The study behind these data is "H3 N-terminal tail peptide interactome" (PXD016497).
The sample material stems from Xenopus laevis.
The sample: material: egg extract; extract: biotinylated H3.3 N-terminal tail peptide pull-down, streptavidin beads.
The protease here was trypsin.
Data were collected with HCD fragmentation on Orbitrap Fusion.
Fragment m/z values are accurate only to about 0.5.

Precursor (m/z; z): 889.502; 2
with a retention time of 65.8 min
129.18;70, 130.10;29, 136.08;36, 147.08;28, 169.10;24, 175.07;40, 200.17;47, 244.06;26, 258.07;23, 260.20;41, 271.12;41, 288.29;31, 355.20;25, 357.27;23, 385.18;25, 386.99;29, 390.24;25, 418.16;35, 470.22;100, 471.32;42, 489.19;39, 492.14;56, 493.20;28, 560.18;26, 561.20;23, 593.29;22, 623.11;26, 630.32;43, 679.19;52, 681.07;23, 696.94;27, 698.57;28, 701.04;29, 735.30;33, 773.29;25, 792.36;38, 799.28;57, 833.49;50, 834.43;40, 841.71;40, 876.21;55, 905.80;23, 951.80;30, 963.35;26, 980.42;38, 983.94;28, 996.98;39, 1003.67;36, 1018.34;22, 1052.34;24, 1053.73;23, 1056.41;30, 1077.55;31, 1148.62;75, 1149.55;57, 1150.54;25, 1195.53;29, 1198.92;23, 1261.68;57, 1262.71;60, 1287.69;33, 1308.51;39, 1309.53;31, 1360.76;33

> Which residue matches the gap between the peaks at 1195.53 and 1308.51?
Gap of 112.98 observed, consistent with residue mass 113.08 for leucine or isoleucine (L/I).

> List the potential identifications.
AAGAFVLANEHNIPLLK (prob. 99%)

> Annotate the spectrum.
ion	m/z
y1+	147.08
b3+	200.17
y2+	260.20
b4+	271.12
y3-H2O+	355.20
a5+	390.24
b5+	418.16
y4+	470.22
y4+ 13C	471.32
a6+	489.19
b7+	630.32
y12++	681.07
y9+	1077.55
y10+	1148.62
y10+ 13C	1149.55
b12+	1195.53
y11+	1261.68
b13+	1308.51
b13+ 13C	1309.53
y12+	1360.76

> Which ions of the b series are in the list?
b3, b4, b5, b7, b12 and b13.

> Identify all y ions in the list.
y1, y2, y4, y9, y10, y11 and y12.

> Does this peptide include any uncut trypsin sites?
No missed sites.

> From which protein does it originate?
Importin-5 (kap beta 3, Q7ZTI8), residues 206 to 222; number of other genes with the same peptide: 4.